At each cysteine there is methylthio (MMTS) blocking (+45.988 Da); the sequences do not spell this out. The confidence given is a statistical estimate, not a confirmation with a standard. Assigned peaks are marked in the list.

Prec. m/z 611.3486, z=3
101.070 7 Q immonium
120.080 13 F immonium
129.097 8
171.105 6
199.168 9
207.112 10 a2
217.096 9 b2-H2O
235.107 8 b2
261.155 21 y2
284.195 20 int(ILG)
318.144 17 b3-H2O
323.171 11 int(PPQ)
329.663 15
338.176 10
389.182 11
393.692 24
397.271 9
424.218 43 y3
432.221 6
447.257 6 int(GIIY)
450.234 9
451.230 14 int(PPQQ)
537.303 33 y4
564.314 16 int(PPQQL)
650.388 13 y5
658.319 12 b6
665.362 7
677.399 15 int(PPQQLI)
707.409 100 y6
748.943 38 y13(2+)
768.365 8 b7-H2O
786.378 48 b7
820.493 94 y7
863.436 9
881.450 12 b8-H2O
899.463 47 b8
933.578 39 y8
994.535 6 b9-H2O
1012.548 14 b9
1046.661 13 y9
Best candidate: FSTPPQQLILGIIYNK
ID confidence: confident
Modified residues: none | Elemental formula: C87H138N20O23 | Mass error: -0.2 ppm | Intensity explained: 85% | Bond coverage: 11 of 15

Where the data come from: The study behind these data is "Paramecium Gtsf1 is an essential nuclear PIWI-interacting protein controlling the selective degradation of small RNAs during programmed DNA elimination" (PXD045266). Species sampled: Paramecium triaurelia. The proteins underwent trypsin digestion. Instrument: LTQ Orbitrap Elite.